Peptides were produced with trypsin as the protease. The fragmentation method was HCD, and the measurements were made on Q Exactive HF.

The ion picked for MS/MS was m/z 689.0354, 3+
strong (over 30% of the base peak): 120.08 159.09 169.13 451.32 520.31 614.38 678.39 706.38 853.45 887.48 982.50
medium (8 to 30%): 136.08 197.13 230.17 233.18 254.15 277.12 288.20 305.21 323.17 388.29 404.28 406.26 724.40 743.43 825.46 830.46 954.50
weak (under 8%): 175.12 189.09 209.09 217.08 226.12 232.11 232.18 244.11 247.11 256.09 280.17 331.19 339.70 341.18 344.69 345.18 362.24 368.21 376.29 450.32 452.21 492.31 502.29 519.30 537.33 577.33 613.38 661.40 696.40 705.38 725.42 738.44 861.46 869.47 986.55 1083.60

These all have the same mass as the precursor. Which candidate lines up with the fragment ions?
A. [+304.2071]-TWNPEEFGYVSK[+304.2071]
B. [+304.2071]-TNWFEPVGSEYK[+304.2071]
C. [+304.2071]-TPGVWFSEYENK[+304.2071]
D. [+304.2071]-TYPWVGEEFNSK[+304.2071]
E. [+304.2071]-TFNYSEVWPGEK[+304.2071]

B. Matching the b and y ions to the spectrum gives 3 for A, 12 for B, 2 for C, 2 for D and 2 for E.

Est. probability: 0.99
Fragment annotation: 451.32 y1, 614.38 y2, 743.43 y3, 830.46 y4, 887.48 y5, 986.55 y6, 1083.60 y7, 406.26 b1, 520.31 b2, 706.38 b3, 853.45 b4, 982.50 b5, 725.42 y3-H2O, 869.47 y5-H2O, 502.29 b2-H2O, 492.31 a2, 678.39 a3, 825.46 a4, 954.50 a5, 169.13 int PV-CO, 189.09 int SE-CO, 197.13 int PV, 217.08 int SE, 254.15 int PVG, 277.12 int FE, 341.18 int PVGS, 120.08 imm(F), 136.08 imm(Y), 159.09 imm(W), 305.21 tag ion